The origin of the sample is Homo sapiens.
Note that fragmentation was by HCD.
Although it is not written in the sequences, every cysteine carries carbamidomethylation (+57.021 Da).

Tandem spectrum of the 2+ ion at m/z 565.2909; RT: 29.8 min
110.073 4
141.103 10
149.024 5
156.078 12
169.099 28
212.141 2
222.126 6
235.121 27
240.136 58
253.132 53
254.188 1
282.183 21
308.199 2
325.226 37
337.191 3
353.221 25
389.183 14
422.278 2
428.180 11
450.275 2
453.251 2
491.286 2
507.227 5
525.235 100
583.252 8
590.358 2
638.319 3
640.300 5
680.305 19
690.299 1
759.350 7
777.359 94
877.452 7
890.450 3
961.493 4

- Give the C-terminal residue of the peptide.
  Histidine [H].

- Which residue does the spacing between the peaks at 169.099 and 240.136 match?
  Delta = 71.037; match: alanine (A) (residue mass 71.037).

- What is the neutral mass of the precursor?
  Subtract 1.00728 from the m/z and multiply the result by 2: 1128.567 Da.

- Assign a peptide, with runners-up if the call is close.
  APALPPGGTDPH, probability 0.99

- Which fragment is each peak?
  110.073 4 immonium H
141.103 10 a2
149.024 5 none
156.078 12 y1
169.099 28 b2
212.141 2 a3
222.126 6 b3-H2O
235.121 27 y2-H2O
240.136 58 b3
253.132 53 y2
254.188 1 none
282.183 21 internal-PAL
308.199 2 internal-LPP
325.226 37 a4
337.191 3 none
353.221 25 b4
389.183 14 y8²⁺
422.278 2 a5
428.180 11 internal-PGGTD
450.275 2 b5
453.251 2 none
491.286 2 none
507.227 5 none
525.235 100 internal-PPGGTD
583.252 8 y6
590.358 2 none
638.319 3 none
640.300 5 none
680.305 19 y7
690.299 1 none
759.350 7 y8-H2O
777.359 94 y8
877.452 7 b10
890.450 3 y9
961.493 4 none

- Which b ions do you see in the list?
  b2, b3, b4, b5 and b10.

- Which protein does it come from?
  Forkhead box protein J1 (FOXJ1, Q92949), residues 49 to 60.